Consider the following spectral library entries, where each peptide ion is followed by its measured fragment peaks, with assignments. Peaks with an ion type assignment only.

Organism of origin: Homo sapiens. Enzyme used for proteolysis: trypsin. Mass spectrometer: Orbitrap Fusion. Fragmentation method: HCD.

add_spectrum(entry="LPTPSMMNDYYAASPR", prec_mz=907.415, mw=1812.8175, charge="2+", peaks=[(136.075, 0.19, "immonium Y"), (171.111, 0.33, "PT-CO internal"), (183.148, 0.41, "a2"), (199.108, 0.45, "PT internal"), (211.144, 0.52, "b2"), (501.276, 0.31, "y5"), (664.341, 0.32, "y6"), (751.827, 0.77, "y13^2"), (827.401, 0.59, "y7"), (942.439, 0.30, "y8"), (1056.471, 0.71, "y9"), (1187.521, 0.68, "y10"), (1318.559, 0.38, "y11"), (1405.597, 0.34, "y12"), (1502.642, 1.00, "y13")])
Conf.: 99%

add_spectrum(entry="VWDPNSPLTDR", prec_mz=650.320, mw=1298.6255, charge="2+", peaks=[(159.092, 0.06, "immonium W"), (175.119, 0.06, "y1"), (183.149, 0.05, "PL-CO internal"), (185.093, 0.02, "SP internal"), (202.083, 0.01, "NS internal"), (211.144, 0.02, "PL internal"), (212.102, 0.04, "PN internal"), (258.160, 0.13, "a2"), (286.155, 0.10, "b2"), (299.135, 0.03, "PNS internal"), (302.113, 0.11, "WD internal"), (401.180, 0.06, "b3"), (450.232, 0.10, "y8^2"), (601.328, 0.15, "y5"), (688.362, 0.10, "y6"), (785.377, 0.04, "y7-NH3"), (802.405, 0.09, "y7"), (882.431, 0.06, "y8-NH3"), (899.457, 1.00, "y8"), (996.475, 0.03, "y9-H2O"), (997.465, 0.04, "y9-NH3"), (1014.483, 0.34, "y9"), (1200.554, 0.03, "y10")])
Conf.: 99%

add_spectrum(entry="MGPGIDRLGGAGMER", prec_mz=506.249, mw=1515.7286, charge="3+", peaks=[(127.086, 0.07, "GP-CO internal"), (155.081, 0.06, "GP internal"), (161.074, 0.02, "a2"), (175.119, 0.16, "y1"), (189.069, 0.04, "b2"), (212.102, 0.02, "GPG internal"), (304.163, 0.02, "y2"), (443.563, 0.29, "y13^3"), (473.750, 0.13, "y9^2"), (492.226, 0.05, "y4"), (522.745, 0.02, "y10-NH3^2"), (531.261, 0.15, "y10^2"), (587.803, 0.16, "y11^2"), (598.786, 0.02, "b13-NH3^2"), (616.315, 1.00, "y12^2"), (620.280, 0.03, "y6"), (652.379, 0.06, "PGIDRL internal"), (656.334, 0.05, "y13-NH3^2"), (664.840, 0.29, "y13^2"), (677.304, 0.09, "y7"), (684.352, 0.05, "y14-H2O^2"), (684.838, 0.07, "y14-NH3^2"), (693.352, 0.54, "y14^2"), (790.385, 0.06, "y8"), (1044.488, 0.03, "y10-NH3")])
Conf.: 99%